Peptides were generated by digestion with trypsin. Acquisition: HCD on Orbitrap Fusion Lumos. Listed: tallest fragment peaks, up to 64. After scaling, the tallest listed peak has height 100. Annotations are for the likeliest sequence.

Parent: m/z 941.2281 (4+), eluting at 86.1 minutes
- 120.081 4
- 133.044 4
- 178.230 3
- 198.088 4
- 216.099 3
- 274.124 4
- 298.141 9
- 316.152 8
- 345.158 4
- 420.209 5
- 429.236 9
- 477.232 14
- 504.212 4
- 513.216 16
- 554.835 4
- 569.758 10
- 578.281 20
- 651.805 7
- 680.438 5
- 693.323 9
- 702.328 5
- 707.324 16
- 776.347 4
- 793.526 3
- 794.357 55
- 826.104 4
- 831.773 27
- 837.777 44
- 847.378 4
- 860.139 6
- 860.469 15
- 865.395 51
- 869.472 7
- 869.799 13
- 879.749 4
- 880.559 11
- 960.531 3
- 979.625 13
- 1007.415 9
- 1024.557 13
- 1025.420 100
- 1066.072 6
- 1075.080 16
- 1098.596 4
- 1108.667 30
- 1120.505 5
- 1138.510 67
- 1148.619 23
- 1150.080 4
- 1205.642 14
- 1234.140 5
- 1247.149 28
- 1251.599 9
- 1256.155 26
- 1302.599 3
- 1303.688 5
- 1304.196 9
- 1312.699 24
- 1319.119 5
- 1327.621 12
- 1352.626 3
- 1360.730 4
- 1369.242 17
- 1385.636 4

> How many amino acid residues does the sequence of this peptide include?
Residues: 34.

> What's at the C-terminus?
It is lysine (K).

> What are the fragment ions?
{"y4": 420.209, "y5 +G": 477.232, "y6 +T": 578.281, "y7 +E": 707.324, "y8 +S": 794.357, "y9 +A": 865.395, "y10 +C[Carbamidomethyl]": 1025.420, "y10++": 513.216, "y11 +L": 1138.510, "y11++": 569.758, "y12 +L": 1251.599, "y24++": 1327.621, "b3 +DTV": 316.152, "b4 +I": 429.236, "b8": 880.559, "b9 +V": 979.625, "b10 +E": 1108.667, "b10++": 554.835, "b18++": 1024.557, "b19++ +T": 1075.080, "b20++ +F": 1148.619, "b21++ +N": 1205.642, "b22++ +T": 1256.155, "b22+++": 837.777, "b23++ +L": 1312.699, "b24++ +L": 1369.242, "y7-H2O++": 345.158, "y8-H2O": 776.347, "y9-H2O": 847.378, "y10-H2O": 1007.415, "y10-H2O++": 504.212, "y11-H2O": 1120.505, "y24-NH3++": 1319.119, "b3-H2O": 298.141, "b19-H2O++": 1066.072, "b22-H2O++": 1247.149, "b23-H2O++": 1303.688, "b23-NH3++": 1304.196, "b24-NH3++": 1360.730, "NT-H2O internal": 198.088, "NT internal": 216.099, "LC[Carbamidomethyl] internal": 274.124, "immonium F": 120.081, "immonium C(cam)": 133.044}

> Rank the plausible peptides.
DTVIKPLLVEPEGIEREETFNTLLC[Carbamidomethyl]ASETGGSEK, near certain

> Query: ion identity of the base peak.
Ion: y10. m/z: 1025.420. Corresponds to the last 10 residues (CASETGGSEK), charge 1+.